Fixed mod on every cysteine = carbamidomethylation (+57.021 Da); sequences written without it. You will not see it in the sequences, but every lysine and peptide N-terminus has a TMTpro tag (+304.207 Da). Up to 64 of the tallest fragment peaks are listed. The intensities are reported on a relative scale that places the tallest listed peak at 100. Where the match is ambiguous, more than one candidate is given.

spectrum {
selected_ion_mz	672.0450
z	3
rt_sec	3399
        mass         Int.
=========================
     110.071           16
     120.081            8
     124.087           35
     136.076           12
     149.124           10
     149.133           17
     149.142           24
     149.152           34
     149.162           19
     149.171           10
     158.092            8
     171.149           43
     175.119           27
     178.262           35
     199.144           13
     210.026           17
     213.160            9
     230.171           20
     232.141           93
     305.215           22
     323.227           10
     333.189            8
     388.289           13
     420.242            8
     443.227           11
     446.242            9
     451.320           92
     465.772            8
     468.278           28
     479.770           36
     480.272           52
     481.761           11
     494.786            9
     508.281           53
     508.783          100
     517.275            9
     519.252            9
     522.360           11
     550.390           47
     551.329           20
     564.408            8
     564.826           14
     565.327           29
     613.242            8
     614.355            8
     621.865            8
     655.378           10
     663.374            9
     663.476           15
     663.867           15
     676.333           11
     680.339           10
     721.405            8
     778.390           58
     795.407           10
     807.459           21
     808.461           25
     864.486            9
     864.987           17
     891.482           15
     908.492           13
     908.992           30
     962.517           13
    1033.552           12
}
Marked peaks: 451.320 y1 +K; 550.390 y2 +V; 663.476 y3 +L; 420.242 b1 +D; 663.374 b4 +SGV; 778.390 b5 +D; 891.482 b6 +I; 962.517 b7 +A; 1033.552 b8 +A; 305.215 tag ion
Plausible peptides: {"DSGVDIAAGNM[Oxidation]LVK": "99%"}
Molecular formula: C74[13C]14H150N18[15N]4O28S | Mass error: +3.5 ppm | Explained intensity: 21% | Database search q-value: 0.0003 | Protein match: Trifunctional purine biosynthetic protein adenosine-3 (Gart, Q64737) | Species: Mus musculus | Precursor neutral mass: 2013.113 Da

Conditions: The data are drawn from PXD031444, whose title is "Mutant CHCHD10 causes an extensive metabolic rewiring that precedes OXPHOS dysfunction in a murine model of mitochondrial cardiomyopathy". Sample origin: Mus musculus. Experimental condition: material: heart. Proteins were subjected to digestion with trypsin. Acquired on Orbitrap Fusion Lumos with HCD.